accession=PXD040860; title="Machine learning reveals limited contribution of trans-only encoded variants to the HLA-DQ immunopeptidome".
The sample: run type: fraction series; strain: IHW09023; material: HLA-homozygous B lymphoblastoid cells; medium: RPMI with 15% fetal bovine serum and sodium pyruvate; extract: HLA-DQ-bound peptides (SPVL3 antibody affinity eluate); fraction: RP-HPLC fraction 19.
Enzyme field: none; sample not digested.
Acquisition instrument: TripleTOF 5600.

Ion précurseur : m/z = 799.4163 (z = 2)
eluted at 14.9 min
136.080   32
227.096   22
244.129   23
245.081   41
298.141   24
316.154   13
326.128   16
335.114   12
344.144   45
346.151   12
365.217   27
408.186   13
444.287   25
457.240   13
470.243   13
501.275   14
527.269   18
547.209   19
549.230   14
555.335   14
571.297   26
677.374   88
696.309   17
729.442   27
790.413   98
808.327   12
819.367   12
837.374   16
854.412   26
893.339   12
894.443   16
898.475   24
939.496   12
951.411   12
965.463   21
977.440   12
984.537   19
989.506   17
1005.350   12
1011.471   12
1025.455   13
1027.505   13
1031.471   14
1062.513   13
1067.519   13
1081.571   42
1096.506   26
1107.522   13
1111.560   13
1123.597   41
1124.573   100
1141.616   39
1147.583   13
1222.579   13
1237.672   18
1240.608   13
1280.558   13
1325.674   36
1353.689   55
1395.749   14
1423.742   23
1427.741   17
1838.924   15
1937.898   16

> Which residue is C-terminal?
Arginine, R.

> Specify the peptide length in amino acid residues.
14 residues.

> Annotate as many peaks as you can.
y4 (444.287) | y6 (729.442) | y10 (1141.616) | y10^2 (571.297) | y12^2 (677.374) | b2 (245.081) | b3 (344.144) | b4 (457.240) | b9 (1025.455) | b13 (1423.742) | y5-18 (555.335) | y8-17 (898.475) | y9-17 (1027.505) | y10-18 (1123.597) | y10-17 (1124.573) | y11-17 (1237.672) | b3-18 (326.128) | a3 (316.154) | prec-18^2 (790.413) | internal PEA (298.141)

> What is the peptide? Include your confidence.
EDVIPEADREGVIR
Certainty: confident, 99%
Other candidates: none

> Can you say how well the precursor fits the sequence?
We calculate m/z 799.4127, so the error is +4.6 ppm.

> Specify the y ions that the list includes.
y4, y6, y10 and y12.